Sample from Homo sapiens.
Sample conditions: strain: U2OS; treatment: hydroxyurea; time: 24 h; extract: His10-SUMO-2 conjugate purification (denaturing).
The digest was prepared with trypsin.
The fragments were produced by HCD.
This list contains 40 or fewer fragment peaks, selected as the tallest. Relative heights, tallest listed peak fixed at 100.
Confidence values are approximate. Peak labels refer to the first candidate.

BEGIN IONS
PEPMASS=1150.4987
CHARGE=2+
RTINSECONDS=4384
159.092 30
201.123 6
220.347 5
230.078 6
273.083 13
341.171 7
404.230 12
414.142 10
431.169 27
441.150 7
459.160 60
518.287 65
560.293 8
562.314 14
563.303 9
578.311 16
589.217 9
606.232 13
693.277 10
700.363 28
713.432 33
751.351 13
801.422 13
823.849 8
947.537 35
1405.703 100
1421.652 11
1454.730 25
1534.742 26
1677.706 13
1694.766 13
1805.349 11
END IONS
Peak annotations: y3 +WAK 404.230, y6 +PLV 713.432, y8 +PH 947.537, y12 1405.703, y13 +E 1534.742, y14 +C(cam) 1694.766, b2 +(carb)-DN 273.083, b3 +W 459.160, b4 +F 606.232, y2-NH3 201.123, b3-H2O 441.150, a3 431.169, internal-PC(cam)SNPH 693.277, immonium W 159.092
Plausible peptides:
  (carb)-DNWFC(cam)EPC(cam)SNPHPLVWAK 90%
Monoisotopic mass: 2298.9939 Da
Backbone bonds with an ion: 8 of 17
Protein match: MYND-type zinc finger-containing chromatin reader ZMYND8 (ZMYND8, Q9ULU4)
Position in protein: 267-284
Order taken from the database: D1-N2, P7-N10, P11-H12, P13-V15, W16-K18